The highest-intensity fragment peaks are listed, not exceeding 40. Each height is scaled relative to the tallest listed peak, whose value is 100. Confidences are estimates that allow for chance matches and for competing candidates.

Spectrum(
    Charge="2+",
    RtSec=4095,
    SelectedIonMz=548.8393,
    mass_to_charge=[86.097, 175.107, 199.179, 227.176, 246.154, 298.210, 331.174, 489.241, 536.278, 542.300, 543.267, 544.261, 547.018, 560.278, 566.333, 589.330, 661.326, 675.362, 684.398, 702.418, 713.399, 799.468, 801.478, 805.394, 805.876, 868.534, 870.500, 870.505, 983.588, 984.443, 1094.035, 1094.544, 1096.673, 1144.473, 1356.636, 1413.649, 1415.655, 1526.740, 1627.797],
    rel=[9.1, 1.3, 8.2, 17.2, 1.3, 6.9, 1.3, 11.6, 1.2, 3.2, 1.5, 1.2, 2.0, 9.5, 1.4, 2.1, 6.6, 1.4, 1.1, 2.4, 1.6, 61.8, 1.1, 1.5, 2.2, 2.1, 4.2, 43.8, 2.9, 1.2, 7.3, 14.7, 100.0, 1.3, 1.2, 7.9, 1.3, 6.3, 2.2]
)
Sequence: ILAPLQNLSK
Confidence in the match: very high, 99%
Calculated monoisotopic mass: 1095.6652 Da; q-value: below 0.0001; Protein's organism: Pseudomonas fluorescens
Labelled peaks: imm L/I = 86.097, a2 = 199.179, b2 = 227.176, b3 = 298.210, internal-PLQNL = 566.333, y5 = 589.330, y6-H2O = 684.398, y6 = 702.418, y7 = 799.468, y8 = 870.505, y9 = 983.588, parent = 1096.673
Likely also present: AMDMLREHC[Carbamidomethyl]IVGITANEAR (4+), giving y2 = 246.154, y4 = 489.241, y5 = 560.278, y6 = 661.326, b8 = 984.443, b9 = 1144.473, b12 = 1413.649

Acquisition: The sample was taken from Pseudomonas fluorescens. Experimental condition: material: cells; medium: BHI broth; time: 24 h growth; extract: whole-cell lysate, tryptic digest. Enzymatic digestion was performed using trypsin. Instrument for these spectra: TripleTOF 6600.